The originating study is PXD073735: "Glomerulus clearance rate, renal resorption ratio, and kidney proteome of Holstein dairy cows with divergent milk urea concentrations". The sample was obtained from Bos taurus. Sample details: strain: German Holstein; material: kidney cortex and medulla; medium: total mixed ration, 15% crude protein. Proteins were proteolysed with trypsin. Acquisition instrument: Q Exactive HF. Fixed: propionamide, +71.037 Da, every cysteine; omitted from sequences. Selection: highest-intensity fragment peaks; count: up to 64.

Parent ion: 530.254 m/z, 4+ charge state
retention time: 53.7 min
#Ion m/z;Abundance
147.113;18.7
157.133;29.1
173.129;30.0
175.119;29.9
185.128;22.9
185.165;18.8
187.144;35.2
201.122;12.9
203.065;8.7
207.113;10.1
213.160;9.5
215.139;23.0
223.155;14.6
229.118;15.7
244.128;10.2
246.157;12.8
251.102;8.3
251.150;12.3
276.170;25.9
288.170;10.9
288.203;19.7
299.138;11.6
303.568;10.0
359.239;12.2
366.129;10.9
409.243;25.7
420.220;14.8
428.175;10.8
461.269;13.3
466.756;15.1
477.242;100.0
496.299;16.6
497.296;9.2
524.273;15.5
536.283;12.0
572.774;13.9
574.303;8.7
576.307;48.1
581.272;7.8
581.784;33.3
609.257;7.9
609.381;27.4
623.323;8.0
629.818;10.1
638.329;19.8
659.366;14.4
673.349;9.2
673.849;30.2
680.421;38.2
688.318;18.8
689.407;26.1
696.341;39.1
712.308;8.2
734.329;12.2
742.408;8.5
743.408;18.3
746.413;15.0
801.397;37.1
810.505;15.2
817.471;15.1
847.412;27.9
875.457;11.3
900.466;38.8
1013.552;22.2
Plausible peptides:
1) SGVSDYYALDDN(+0.98)HALHLAR (99%)
Modified residues: deamidation on N12
Monoisotopic mass: 2116.9814 Da
Bonds covered: 14 of 18
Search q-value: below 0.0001
Protein match: Methylcrotonoyl-CoA carboxylase beta chain, mitochondrial (MCCC2, E1BPP6)
Position in protein: 280-298
Species: Bos taurus
Precursor neutral mass: 2116.987 Da
Order not shown by the fragments: S1-V3, S4-Y6
Explained peaks:
* 175.119 = y1
* 246.157 = y2
* 359.239 = y3
* 496.299 = y4
* 609.381 = y5
* 680.421 = y6
* 817.471 = y7
* 409.243 = y7²⁺
* 466.756 = y8²⁺
* 524.273 = y9²⁺
* 581.784 = y10²⁺
* 638.329 = y11²⁺
* 673.849 = y12²⁺
* 244.128 = b3
* 609.257 = b6
* 572.774 = y10-H2O²⁺
* 629.818 = y11-NH3²⁺
* 428.175 = b5-H2O
* 366.129 = internal SDY